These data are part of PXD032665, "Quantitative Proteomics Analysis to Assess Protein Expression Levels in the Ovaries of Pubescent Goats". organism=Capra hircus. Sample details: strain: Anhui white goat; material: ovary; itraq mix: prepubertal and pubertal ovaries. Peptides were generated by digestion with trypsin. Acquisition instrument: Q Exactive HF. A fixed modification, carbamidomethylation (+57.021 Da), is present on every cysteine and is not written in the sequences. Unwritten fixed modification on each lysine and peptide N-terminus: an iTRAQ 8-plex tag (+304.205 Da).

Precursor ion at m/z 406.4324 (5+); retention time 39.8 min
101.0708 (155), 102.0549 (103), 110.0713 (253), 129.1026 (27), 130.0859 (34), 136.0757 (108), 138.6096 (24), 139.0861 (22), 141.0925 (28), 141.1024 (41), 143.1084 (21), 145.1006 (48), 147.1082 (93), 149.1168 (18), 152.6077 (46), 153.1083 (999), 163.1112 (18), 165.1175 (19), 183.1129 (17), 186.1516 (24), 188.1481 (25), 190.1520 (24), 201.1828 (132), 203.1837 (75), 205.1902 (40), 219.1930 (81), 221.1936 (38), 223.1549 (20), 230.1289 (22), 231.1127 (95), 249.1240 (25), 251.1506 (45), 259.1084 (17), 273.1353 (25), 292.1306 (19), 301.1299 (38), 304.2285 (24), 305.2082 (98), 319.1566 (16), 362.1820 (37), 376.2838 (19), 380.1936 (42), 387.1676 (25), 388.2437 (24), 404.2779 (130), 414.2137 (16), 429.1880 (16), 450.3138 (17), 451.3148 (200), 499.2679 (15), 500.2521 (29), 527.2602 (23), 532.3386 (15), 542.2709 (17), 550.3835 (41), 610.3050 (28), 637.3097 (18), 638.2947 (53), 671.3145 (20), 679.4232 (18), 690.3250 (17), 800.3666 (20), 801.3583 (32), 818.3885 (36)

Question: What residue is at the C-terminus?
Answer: Lysine (K).

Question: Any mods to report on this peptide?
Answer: None to report.

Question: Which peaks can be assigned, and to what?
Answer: 110.0713 [H immonium]; 451.3148 [y1]; 101.0708 [Q immonium]; 404.2779 [b1]; 136.0757 [Y immonium]; 102.0549 [E immonium]; 305.2082 [whole tag]; 550.3835 [y2]; 527.2602 [int. FELH]; 376.2838 [a1]; 679.4232 [y3]; 542.2709 [int. LHYQ]; 429.1880 [int. HYQ]; 414.2137 [int. LHY]; 532.3386 [b2]

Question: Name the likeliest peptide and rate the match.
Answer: VQFELHYQEVK [very strong]

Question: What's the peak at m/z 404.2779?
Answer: You are looking at b1 at m/z 404.2779, which corresponds to the first residue (V), charge 1+.